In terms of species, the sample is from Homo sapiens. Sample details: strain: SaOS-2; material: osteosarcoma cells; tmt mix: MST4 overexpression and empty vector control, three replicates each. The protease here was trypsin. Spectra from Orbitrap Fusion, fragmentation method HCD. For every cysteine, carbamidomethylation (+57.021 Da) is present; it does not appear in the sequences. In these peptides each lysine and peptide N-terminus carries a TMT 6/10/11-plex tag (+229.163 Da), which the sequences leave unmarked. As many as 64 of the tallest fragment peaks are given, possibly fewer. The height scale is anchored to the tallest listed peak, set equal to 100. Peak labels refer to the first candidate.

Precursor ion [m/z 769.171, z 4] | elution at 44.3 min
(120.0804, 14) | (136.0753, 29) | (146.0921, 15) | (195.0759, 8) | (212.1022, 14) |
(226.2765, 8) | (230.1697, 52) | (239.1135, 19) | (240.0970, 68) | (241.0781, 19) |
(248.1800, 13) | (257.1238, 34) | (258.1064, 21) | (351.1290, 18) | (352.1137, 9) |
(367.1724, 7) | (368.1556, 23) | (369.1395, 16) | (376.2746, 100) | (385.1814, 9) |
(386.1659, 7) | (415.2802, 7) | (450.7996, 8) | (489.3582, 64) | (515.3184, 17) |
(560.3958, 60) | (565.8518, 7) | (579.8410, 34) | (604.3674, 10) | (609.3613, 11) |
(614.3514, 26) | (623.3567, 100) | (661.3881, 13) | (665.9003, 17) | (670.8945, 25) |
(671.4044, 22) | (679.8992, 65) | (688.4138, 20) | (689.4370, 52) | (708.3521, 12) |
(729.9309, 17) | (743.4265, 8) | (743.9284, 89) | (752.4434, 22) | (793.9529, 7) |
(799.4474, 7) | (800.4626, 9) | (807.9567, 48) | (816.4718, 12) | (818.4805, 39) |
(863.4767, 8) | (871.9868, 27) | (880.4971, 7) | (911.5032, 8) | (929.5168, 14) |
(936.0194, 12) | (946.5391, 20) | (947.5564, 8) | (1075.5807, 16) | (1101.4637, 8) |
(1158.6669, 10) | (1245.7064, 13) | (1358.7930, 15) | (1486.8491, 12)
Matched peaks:
y1	376.2746
y2	489.3582
y3	560.3958
y4	689.4370
y5	818.4805
y6	946.5391
y7	1075.5807
b3^2+	415.2802
b4^2+	450.7996
b5^2+	515.3184
b6	1158.6669
b6^2+	579.8410
b7	1245.7064
b7^2+	623.3567
b8	1358.7930
b8^2+	679.8992
b9	1486.8491
b9^2+	743.9284
b10^2+	807.9567
b11^2+	871.9868
b12^2+	936.0194
y5-H2O	800.4626
y6-NH3	929.5168
b7-H2O^2+	614.3514
b8-H2O^2+	670.8945
b10-NH3^2+	799.4474
b11-NH3^2+	863.4767
internal QE-H2O	240.0970
internal QQ	257.1238
internal QE	258.1064
internal QQE-H2O	368.1556
internal QQQ	385.1814
internal QQE	386.1659
intact tag	230.1697
Sequences that fit:
* LKEAEESLQQQQQEQEEALK (0.99)
Modifications: only the fixed ones | Chemical formula: C123[13C]12H224N31[15N]3O46 | Theoretical neutral mass: 3072.6548 Da | Matched intensity: 73% | Cleavages seen: 17 of 19 | Source protein: GRIP1-associated protein 1 (GRIPAP1, Q4V328) | Position in protein: 529-548 | Precursor neutral mass: 3072.655 Da | Stretches of unproven order: L1-E3